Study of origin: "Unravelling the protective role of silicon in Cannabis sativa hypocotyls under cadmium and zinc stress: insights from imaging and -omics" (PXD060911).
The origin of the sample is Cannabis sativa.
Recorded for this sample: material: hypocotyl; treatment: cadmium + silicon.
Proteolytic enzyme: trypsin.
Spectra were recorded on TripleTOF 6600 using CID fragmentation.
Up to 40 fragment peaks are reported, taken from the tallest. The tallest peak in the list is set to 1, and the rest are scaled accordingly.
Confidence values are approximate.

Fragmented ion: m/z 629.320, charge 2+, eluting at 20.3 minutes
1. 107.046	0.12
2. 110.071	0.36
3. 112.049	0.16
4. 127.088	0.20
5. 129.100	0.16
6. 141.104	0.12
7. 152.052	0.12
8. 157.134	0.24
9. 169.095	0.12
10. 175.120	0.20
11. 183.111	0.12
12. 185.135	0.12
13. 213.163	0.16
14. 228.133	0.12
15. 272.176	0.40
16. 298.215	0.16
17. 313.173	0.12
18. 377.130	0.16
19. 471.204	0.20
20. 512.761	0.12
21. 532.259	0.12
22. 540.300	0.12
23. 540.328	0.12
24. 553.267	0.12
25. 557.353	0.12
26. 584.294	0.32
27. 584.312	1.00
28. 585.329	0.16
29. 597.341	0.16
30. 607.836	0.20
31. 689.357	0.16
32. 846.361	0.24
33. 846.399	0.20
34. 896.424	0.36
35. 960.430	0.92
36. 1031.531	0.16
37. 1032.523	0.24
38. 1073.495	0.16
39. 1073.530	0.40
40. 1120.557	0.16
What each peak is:
| m/z | ion |
|---|---|
| 175.12 | y1+ +R |
| 272.18 | y2+ +P |
| 584.31 | y5+ +PNT |
| 846.36 | y7+ +M[Oxidation]D |
| 960.43 | y8+ +N |
| 1073.50 | y9+ +I |
| 298.22 | b3+ +IAI |
| 896.42 | y8-CH4SO+ |
| 157.13 | a2+ |
Peptide matches:
  IAINM[Oxidation]DPNTPR	0.99
Modifications: oxidation on M5 | Intensity explained: 41% | Backbone bonds with an ion: 6 of 10 | Precursor neutral mass: 1256.625 Da | Order taken from the database: I1-A2, M5-D6, P7-T9